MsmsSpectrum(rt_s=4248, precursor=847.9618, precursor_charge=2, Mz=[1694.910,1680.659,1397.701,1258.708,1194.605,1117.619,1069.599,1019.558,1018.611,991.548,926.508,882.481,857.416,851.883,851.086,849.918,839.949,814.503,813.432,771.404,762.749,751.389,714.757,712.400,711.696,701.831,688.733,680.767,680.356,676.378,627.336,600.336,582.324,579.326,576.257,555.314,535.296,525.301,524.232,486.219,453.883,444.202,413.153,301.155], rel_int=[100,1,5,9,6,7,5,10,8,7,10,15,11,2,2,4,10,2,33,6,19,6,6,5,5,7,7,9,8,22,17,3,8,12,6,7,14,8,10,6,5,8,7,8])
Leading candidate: LALDDVAALHGPIAYR (fairly confident, 90%)
Chemical formula: C77H123N21O22
Error: -3.6 ppm
Backbone bonds with an ion: 5 of 15
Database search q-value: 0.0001
Source protein: L-amino-acid oxidase (IL4I1, F1N191)
Taxon: Bos taurus
Observed mass: 1693.909 Da
Residues whose order the peaks leave open: L1-L3, D4-V6, G11-R16
Peak identities: 627.336: b6, 676.378: y6, 680.356: b7-H2O, 751.389: b8-H2O, 813.432: y7, 882.481: b9, 926.508: y8, 991.548: a10, 1019.558: b10, 1397.701: y13, 1694.910: p

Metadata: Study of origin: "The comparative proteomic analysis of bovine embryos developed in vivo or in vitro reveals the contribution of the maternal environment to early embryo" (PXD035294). In terms of species, the sample is from Bos taurus. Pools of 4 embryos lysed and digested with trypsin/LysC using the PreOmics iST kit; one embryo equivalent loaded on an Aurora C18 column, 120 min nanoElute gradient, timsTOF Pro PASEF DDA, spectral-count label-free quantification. Proteins were subjected to digestion with trypsin. Data were collected on timsTOF.